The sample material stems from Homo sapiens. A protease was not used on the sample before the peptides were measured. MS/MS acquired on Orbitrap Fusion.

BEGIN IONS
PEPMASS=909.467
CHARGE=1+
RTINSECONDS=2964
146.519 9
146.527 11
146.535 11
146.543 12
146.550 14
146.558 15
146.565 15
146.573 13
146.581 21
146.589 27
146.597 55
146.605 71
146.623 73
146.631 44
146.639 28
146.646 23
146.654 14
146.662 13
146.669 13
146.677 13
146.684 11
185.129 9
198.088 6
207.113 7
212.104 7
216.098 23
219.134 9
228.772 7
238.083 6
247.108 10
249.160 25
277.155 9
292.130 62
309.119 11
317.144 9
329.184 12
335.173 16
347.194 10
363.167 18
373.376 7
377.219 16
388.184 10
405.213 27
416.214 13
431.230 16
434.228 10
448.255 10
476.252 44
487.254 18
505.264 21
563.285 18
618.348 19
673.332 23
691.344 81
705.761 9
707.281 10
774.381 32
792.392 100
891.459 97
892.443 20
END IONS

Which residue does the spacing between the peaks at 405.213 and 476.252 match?
The gap equals 71.039 and corresponds to alanine (A), which has a residue mass of 71.037.

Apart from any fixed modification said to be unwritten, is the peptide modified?
None.

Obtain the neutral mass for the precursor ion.
First m/z − 1.00728, then × 1: 908.460 Da.

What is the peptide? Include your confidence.
GAYIASQTV
Estimated probability: 99%

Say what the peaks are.
185.13 is int(IA), 198.09 is int(SQ-18), 216.10 is int(SQ), 219.13 is y2, 249.16 is int(YI-28), 277.16 is int(YI), 292.13 is b3, 329.18 is y3-18, 347.19 is y3, 377.22 is a4, 388.18 is int(ASQT), 405.21 is b4, 416.21 is y4-18, 434.23 is y4, 448.26 is a5, 476.25 is b5, 487.25 is y5-18, 505.26 is y5, 563.29 is b6, 618.35 is y6, 673.33 is b7-18, 691.34 is b7, 774.38 is b8-18, 792.39 is b8, 891.46 is precursor-18, 892.44 is precursor-17